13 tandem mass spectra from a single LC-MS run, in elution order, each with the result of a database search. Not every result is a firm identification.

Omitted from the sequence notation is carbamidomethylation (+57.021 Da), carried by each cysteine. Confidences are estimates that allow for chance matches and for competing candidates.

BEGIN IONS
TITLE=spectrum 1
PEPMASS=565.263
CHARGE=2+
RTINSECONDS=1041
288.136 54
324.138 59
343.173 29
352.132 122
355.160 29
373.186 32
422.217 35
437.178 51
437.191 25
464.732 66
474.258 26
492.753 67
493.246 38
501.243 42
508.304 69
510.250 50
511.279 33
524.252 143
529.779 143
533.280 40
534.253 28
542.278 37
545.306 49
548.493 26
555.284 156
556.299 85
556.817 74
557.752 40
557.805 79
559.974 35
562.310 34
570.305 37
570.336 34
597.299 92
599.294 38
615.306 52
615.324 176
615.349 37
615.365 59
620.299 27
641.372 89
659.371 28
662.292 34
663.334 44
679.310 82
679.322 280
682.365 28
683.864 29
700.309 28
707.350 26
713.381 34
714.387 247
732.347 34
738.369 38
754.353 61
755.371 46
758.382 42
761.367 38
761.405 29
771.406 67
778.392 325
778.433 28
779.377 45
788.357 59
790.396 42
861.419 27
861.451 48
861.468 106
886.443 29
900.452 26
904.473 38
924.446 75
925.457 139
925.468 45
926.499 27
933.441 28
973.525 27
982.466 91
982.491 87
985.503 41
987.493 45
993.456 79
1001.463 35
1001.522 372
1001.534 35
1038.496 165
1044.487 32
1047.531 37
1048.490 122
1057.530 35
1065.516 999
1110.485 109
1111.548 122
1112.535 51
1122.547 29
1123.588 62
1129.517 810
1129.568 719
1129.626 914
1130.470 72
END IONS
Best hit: M[Oxidation]GFVNKM[Oxidation]DR (prob. 90%)
Monoisotopic mass: 1128.5056 Da
Organism: Chryseobacterium nematophagum
Neutral mass: 1128.511 Da
Annotated peaks: 288.136 (b3-CH4SO), 324.138 (a3), 352.132 (b3), 373.186 (y3-CH4SO), 437.178 (y3), 501.243 (b5-CH4SO), 615.324 (y5-CH4SO), 662.292 (y5-NH3), 679.322 (y5), 714.387 (y6-CH4SO), 761.367 (y6-NH3), 778.392 (y6), 861.451 (y7-CH4SO), 925.457 (y7), 982.466 (y8), 1129.517 (precursor)

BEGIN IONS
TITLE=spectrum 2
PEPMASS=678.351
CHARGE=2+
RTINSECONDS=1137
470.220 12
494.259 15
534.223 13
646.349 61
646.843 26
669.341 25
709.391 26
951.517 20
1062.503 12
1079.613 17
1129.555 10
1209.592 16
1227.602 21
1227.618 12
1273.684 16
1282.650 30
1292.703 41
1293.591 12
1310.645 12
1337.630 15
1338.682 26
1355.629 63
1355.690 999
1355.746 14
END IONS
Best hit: M[Oxidation]EKEISKAEFK (prob. 90%)
Monoisotopic mass: 1354.6803 Da
Neutral mass: 1354.687 Da
Annotated peaks: 494.259 (y4), 534.223 (b4), 646.349 (precursor-CH4SO^2), 669.341 (precursor-H2O^2), 709.391 (y6), 951.517 (y8), 1062.503 (b9), 1079.613 (y9), 1209.592 (b10), 1355.690 (precursor)

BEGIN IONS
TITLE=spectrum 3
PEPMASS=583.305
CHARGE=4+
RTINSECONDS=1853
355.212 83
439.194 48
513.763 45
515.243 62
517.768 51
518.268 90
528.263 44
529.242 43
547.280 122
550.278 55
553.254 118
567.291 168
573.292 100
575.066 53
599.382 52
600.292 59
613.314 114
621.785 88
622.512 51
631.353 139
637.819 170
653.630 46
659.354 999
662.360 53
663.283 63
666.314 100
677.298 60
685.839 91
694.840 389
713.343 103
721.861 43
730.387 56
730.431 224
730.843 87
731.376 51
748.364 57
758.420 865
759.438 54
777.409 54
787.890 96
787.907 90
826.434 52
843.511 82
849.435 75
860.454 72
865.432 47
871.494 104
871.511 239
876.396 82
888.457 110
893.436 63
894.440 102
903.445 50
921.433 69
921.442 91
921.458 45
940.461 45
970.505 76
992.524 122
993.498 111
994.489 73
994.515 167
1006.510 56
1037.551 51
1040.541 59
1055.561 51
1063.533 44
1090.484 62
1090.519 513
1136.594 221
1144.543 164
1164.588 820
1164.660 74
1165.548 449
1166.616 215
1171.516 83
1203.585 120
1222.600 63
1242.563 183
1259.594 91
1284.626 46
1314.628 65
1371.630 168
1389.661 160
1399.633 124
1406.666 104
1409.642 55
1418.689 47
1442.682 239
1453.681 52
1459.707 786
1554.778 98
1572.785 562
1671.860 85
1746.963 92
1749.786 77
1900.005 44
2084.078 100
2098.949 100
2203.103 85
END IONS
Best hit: YRPEIVLANAIDDRHPDHAK (prob. 99%)
Monoisotopic mass: 2329.1927 Da
Organism: Chryseobacterium nematophagum
Neutral mass: 2329.191 Da
Annotated peaks: 355.212 (y3), 528.263 (b4-H2O), 529.242 (b4-NH3), 567.291 (y5), 637.819 (y11^2), 659.354 (b5), 685.839 (y12-H2O^2), 694.840 (y12^2), 730.431 (a6), 758.420 (b6), 777.409 (precursor^3), 843.511 (a7), 860.454 (y7), 871.511 (b7), 1090.519 (y9), 1203.585 (y10), 1371.630 (y12-NH3), 1442.682 (y13-NH3), 1459.707 (y13), 1554.778 (y14-H2O), 1572.785 (y14), 1671.860 (y15)

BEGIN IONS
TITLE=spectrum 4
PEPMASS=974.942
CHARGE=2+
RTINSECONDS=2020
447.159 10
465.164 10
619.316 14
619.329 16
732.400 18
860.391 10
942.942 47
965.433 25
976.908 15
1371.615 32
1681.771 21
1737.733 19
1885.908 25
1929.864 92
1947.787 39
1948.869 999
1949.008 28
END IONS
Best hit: TESM[Oxidation]ISMEEYLSDKNR (prob. 90%)
Monoisotopic mass: 1947.8554 Da
Organism: Chryseobacterium nematophagum
Neutral mass: 1947.869 Da
Annotated peaks: 447.159 (b4-H2O), 465.164 (b4), 619.316 (y5), 732.400 (y6), 942.942 (precursor-CH4SO^2), 1371.615 (y11), 1948.869 (precursor)

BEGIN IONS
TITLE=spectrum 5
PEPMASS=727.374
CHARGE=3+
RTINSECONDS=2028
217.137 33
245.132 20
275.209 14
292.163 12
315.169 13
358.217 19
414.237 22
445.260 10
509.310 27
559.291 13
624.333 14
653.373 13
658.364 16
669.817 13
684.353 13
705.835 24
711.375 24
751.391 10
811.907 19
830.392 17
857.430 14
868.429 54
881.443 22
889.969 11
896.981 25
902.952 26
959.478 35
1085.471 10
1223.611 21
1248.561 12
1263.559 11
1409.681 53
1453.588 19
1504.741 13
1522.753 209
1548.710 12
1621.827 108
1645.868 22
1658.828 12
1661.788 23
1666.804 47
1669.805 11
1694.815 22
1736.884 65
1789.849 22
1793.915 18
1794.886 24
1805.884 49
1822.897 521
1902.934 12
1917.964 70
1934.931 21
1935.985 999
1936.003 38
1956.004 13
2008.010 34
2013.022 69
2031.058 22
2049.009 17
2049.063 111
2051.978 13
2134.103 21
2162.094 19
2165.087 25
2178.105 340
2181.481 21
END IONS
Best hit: MIISNVIADRADEQDAYKK (prob. 99%)
Monoisotopic mass: 2179.0943 Da
Organism: Chryseobacterium nematophagum
Neutral mass: 2179.100 Da
Annotated peaks: 217.137 (a2), 245.132 (b2), 275.209 (y2), 315.169 (int. ISN), 358.217 (b3), 414.237 (int. ISNV), 509.310 (y4), 559.291 (b5), 624.333 (y5), 658.364 (b6), 669.817 (y11^2), 868.429 (y15^2), 881.443 (y7), 902.952 (y16-H2O^2), 959.478 (y17-H2O^2), 1223.611 (y10), 1409.681 (y12), 1504.741 (y13-H2O), 1522.753 (y13), 1621.827 (y14), 1805.884 (y16-NH3), 1822.897 (y16), 1917.964 (y17-H2O), 1935.985 (y17), 2031.058 (y18-H2O), 2049.063 (y18)

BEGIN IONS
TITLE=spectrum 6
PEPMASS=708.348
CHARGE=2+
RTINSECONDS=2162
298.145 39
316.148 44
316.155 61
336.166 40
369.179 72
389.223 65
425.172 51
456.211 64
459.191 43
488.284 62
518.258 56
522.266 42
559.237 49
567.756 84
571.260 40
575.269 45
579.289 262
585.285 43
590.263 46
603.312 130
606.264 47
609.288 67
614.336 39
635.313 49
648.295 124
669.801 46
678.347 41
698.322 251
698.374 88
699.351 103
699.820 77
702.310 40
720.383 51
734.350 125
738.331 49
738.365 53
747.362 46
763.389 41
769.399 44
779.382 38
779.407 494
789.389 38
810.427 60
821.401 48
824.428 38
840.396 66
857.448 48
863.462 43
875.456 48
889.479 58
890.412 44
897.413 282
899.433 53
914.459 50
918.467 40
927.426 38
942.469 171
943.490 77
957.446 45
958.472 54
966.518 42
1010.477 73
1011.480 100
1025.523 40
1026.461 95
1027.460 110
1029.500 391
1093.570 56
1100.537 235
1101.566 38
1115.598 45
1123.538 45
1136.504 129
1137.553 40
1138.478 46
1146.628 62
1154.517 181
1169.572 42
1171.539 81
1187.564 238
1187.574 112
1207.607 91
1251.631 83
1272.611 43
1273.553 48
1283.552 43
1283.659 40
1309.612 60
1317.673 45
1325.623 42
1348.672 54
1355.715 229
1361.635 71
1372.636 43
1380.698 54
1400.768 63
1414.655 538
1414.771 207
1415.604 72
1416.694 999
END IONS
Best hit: DLSASYTVGNFNK (prob. 99%)
Monoisotopic mass: 1414.6729 Da
Organism: Chryseobacterium nematophagum
Neutral mass: 1414.681 Da
Annotated peaks: 316.148 (b3), 369.179 (b4-H2O), 456.211 (b5-H2O), 522.266 (y4), 579.289 (y5), 585.285 (y11-H2O^2), 738.331 (b7), 779.407 (y7), 942.469 (y8), 1011.480 (y9-H2O), 1029.500 (y9), 1100.537 (y10), 1169.572 (y11-H2O), 1187.564 (y11)

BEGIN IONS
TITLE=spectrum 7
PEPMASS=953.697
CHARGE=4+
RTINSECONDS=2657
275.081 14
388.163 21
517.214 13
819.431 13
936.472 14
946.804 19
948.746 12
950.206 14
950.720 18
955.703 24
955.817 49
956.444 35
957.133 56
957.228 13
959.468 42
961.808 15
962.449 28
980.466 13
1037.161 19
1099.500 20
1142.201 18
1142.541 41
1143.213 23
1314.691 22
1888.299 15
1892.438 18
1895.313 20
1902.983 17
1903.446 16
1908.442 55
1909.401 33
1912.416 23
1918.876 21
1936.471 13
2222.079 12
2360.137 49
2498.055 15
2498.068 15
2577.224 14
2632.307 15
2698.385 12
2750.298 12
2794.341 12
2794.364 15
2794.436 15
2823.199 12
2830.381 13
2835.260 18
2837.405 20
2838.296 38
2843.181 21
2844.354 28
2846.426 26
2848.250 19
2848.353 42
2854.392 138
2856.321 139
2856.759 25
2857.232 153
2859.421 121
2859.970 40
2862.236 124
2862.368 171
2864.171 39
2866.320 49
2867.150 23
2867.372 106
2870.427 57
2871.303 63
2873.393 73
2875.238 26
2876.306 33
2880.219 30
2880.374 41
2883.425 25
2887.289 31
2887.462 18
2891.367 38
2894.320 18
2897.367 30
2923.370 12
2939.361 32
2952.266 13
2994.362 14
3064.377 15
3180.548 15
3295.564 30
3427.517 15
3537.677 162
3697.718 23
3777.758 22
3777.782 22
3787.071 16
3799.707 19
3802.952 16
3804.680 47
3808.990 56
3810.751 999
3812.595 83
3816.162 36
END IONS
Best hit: NCLEDAGLTADEVDHINM[Oxidation]HGTSTPLGDIAESNAISK (prob. 90%)
Monoisotopic mass: 3810.7313 Da
Organism: Chryseobacterium nematophagum
Neutral mass: 3810.759 Da
Annotated peaks: 275.081 (b2), 388.163 (b3), 517.214 (b4), 819.431 (y8), 980.466 (y28^3), 1037.161 (y30^3), 1142.201 (y33^3), 1142.541 (y33^3 M+1), 1314.691 (y13), 2360.137 (y23-CH4SO), 2498.055 (b23), 2750.298 (y26-NH3), 2838.296 (y27), 2862.236 (b27-H2O), 2880.219 (b27), 2939.361 (y28), 3064.377 (b29), 3180.548 (y31), 3295.564 (y32), 3537.677 (y34), 3697.718 (y35)

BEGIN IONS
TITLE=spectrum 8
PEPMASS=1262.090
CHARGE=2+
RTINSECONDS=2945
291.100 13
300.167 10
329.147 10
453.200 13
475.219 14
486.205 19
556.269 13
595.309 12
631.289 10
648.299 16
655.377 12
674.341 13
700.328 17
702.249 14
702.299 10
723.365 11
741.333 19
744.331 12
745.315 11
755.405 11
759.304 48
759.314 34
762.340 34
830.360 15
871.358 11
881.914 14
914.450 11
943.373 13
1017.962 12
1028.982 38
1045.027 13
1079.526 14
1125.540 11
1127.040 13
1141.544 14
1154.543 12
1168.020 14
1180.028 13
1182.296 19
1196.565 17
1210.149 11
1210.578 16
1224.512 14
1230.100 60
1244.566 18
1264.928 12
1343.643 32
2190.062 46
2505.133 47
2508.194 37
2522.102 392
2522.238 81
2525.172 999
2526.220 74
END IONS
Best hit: FADGVGTNPEELLAAAHAGCFTM[Oxidation]K (prob. 90%)
Monoisotopic mass: 2522.1570 Da
Neutral mass: 2522.165 Da
Annotated peaks: 648.299 (b7), 702.299 (y5), 744.331 (b8-H2O), 745.315 (b8-NH3), 759.314 (y6), 762.340 (b8), 830.360 (y7), 1180.028 (b23-H2O^2), 1343.643 (b13), 2190.062 (y21)

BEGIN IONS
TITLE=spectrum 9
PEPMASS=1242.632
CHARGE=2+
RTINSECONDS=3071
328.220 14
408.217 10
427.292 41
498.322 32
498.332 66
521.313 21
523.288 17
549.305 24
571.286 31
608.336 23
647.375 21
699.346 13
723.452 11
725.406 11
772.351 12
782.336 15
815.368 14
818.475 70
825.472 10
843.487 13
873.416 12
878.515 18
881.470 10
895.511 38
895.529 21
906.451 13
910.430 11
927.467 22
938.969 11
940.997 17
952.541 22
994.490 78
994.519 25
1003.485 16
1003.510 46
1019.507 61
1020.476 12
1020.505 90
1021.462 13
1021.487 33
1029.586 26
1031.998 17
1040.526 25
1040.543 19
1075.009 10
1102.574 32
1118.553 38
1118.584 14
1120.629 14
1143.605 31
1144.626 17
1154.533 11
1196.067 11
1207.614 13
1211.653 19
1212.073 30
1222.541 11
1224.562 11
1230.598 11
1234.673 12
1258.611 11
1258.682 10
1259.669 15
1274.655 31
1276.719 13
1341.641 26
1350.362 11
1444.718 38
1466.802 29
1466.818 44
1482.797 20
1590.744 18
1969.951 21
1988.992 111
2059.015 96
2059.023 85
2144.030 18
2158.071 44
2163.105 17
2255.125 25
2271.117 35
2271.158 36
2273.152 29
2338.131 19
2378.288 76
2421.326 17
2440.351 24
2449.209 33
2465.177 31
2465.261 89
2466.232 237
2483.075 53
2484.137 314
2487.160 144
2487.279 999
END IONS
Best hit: NVKNDQDLIWDNPNPISLNFK (prob. 90%)
Monoisotopic mass: 2483.2445 Da
Organism: Chryseobacterium nematophagum
Neutral mass: 2483.249 Da
Annotated peaks: 408.217 (y3), 521.313 (y4), 571.286 (b5), 608.336 (y5), 699.346 (b6), 818.475 (y7), 873.416 (b15-H2O^2), 910.430 (b8-NH3), 927.467 (b8), 938.969 (b16^2), 1029.586 (y9), 1040.543 (b9), 1143.605 (y10), 1341.641 (b11), 1444.718 (y12), 2059.023 (b18-H2O), 2271.158 (y19), 2338.131 (b20)
Probably co-isolated: TLIVAPQTAGCVGVVPM[Oxidation]QCLQVK, 2+, precursor 1243.15. Ions: 427.292 (b4), 498.332 (b5), 895.529 (b9), 1019.507 (y8), 1211.653 (b12), 1466.818 (b15)

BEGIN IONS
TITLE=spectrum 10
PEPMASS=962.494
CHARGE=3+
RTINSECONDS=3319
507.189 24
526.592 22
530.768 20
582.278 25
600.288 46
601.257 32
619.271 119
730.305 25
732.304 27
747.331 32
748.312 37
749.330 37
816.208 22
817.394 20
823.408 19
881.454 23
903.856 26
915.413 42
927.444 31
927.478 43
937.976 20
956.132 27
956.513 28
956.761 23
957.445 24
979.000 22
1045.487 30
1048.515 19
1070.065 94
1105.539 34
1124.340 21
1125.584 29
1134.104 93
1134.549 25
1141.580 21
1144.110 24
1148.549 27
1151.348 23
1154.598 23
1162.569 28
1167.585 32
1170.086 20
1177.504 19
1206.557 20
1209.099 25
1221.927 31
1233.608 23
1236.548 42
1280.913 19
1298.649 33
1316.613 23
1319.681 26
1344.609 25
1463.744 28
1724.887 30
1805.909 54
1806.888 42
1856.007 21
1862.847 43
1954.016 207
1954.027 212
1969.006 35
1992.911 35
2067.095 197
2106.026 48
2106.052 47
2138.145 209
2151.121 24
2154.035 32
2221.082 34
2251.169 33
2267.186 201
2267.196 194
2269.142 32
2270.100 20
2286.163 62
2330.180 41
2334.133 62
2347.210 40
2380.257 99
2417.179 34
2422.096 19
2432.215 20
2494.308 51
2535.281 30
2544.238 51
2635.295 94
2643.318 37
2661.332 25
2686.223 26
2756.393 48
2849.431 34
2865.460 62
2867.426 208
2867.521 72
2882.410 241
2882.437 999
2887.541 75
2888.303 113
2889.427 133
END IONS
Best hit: EDFNLEALPFSLLQNKNEVQHGNTK (prob. 90%)
Monoisotopic mass: 2884.4355 Da
Organism: Chryseobacterium nematophagum
Neutral mass: 2884.460 Da
Annotated peaks: 601.257 (b5-H2O), 619.271 (b5), 730.305 (b6-H2O), 748.312 (b6), 915.413 (b8-NH3), 979.000 (b17-NH3^2), 1125.584 (y20-NH3^2), 1134.104 (y20^2), 1154.598 (y10), 1954.016 (y17), 2067.095 (y18), 2138.145 (y19), 2267.186 (y20), 2330.180 (b20), 2380.257 (y21), 2494.308 (y22), 2756.393 (y24)

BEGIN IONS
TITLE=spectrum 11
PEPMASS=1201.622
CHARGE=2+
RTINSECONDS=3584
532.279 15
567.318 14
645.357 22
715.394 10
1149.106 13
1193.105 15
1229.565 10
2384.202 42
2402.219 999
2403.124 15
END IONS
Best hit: TSMVLLSLNTLQEFEEYKEK (prob. 60%)
Neutral mass: 2401.229 Da
Annotated peaks: 532.279 (b5), 567.318 (y4), 645.357 (b6), 1193.105 (precursor-NH3^2), 1229.565 (y9), 2402.219 (precursor)

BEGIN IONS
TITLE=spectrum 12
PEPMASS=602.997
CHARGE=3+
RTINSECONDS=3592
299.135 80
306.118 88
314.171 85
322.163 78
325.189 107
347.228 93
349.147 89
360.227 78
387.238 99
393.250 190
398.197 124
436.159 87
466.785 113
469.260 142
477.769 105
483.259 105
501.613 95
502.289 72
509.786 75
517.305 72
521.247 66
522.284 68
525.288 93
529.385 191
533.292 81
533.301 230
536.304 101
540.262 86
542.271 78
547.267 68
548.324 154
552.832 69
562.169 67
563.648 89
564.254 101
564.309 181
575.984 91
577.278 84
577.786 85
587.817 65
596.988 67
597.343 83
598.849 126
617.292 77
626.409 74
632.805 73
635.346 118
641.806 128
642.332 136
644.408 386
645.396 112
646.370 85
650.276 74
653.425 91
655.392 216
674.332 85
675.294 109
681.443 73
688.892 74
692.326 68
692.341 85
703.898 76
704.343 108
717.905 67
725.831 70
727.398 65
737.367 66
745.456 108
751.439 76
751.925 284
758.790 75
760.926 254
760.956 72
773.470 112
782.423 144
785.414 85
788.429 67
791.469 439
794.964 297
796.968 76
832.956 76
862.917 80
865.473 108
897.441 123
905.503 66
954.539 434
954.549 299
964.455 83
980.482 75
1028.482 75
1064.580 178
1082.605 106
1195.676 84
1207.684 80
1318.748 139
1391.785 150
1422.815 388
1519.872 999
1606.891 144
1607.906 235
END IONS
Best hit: EASPNILQYFDILRK (prob. 99%)
Monoisotopic mass: 1805.9676 Da
Organism: Chryseobacterium nematophagum
Neutral mass: 1805.969 Da
Annotated peaks: 299.135 (int. SPN), 325.189 (int. PNI), 387.238 (y6-H2O^2), 469.260 (y7-NH3^2), 477.769 (y7^2), 529.385 (y4), 533.292 (y8-NH3^2), 536.304 (y13^3), 596.988 (precursor-H2O^3), 626.409 (y5-H2O), 644.408 (y5), 646.370 (y10-NH3^2), 751.439 (y12-H2O^2), 751.925 (y12-NH3^2), 773.470 (y6-H2O), 791.469 (y6), 954.539 (y7), 1064.580 (y8-H2O), 1082.605 (y8), 1195.676 (y9), 1422.815 (y11), 1519.872 (y12), 1606.891 (y13), 1607.906 (y13 M+1)

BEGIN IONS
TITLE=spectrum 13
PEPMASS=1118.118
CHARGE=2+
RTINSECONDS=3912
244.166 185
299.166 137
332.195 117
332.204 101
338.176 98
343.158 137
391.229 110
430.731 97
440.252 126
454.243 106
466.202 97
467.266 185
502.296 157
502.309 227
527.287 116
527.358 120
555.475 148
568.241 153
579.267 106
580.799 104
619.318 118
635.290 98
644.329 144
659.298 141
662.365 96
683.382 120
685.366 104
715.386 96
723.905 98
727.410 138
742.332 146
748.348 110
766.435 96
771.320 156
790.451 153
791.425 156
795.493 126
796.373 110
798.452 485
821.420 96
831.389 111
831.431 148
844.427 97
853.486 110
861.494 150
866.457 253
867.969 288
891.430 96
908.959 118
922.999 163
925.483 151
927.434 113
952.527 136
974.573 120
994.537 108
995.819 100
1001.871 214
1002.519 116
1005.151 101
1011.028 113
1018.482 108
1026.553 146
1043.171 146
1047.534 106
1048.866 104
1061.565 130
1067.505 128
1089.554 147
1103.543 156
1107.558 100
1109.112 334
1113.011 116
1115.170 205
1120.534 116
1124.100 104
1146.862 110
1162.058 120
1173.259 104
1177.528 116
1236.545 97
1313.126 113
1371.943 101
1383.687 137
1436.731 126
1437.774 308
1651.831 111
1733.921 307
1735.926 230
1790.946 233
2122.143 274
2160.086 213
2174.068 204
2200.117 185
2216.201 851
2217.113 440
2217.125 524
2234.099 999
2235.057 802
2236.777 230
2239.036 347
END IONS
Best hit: IAFLGPQASFTQLAASQLFPK (prob. 99%)
Monoisotopic mass: 2234.2099 Da
Organism: Chryseobacterium nematophagum
Neutral mass: 2234.221 Da
Annotated peaks: 244.166 (y2), 332.195 (b3), 391.229 (y3), 502.309 (b5), 727.410 (b7), 790.451 (y7), 798.452 (b8), 861.494 (y8), 952.527 (y18^2), 974.573 (y9), 1061.565 (y20^2), 1109.112 (precursor-H2O^2), 1437.774 (y13), 1733.921 (y16), 1790.946 (y17), 2122.143 (y20)

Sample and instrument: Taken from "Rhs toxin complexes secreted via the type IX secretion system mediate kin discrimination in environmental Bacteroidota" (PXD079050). The sample material stems from Chryseobacterium nematophagum. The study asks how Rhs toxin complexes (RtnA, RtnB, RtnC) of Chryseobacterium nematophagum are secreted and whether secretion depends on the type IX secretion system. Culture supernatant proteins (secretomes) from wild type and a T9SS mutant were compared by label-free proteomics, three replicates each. Sample details: material: culture supernatant (secreted proteins); time: overnight culture; extract: TCA precipitation. Digestion was done with trypsin. The experiment used timsTOF HT as its mass spectrometer.